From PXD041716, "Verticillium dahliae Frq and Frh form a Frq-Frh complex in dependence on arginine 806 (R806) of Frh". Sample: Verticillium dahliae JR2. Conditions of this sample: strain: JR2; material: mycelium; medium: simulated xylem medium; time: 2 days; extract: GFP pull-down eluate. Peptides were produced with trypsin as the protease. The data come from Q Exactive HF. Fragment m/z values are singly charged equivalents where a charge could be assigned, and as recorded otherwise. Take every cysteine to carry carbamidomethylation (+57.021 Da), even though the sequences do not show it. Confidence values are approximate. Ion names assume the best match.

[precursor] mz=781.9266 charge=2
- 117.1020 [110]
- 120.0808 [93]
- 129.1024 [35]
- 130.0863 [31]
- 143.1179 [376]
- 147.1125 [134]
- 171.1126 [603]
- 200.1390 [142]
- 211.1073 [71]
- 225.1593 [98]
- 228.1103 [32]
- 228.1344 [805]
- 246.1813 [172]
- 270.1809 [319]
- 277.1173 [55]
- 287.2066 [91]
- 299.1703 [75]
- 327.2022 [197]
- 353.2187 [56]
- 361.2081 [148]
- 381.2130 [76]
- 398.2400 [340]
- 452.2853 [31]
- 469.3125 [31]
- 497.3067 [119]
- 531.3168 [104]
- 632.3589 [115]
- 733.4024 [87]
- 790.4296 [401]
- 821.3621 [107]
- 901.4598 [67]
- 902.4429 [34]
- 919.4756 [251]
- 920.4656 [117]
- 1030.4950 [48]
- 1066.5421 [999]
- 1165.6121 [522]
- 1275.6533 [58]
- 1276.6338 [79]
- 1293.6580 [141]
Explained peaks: y1 at 147.1125; y2 at 246.1813; y3 at 361.2081; y5 at 531.3168; y6 at 632.3589; y7 at 733.4024; y8 at 790.4296; y9 at 919.4756; y10 at 1066.5421; y11 at 1165.6121; y12 at 1293.6580; b2 at 171.1126; b3 at 270.1809; b4 at 398.2400; b5 at 497.3067; y1-H2O at 129.1024; y1-NH3 at 130.0863; y9-H2O at 901.4598; y9-NH3 at 902.4429; y12-H2O at 1275.6533; y12-NH3 at 1276.6338; b4-NH3 at 381.2130; a2 at 143.1179; a5 at 469.3125; VQ-CO internal at 200.1390; VQ internal at 228.1344; FE internal at 277.1173; VVQ internal at 327.2022; Imm-F at 120.0808
Candidates, best first:
  AVVQVFEGTTGIDVK | 99%
Modifications: none
Theoretical neutral mass: 1561.8352 Da
Precursor error: +2.2 ppm
Matched intensity: 89%
Backbone bonds with an ion: 12 of 14
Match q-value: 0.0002
Source protein: Vacuolar proton pump subunit B (BJF96_g7959, A0A2J8ER40)
Residues: 65-79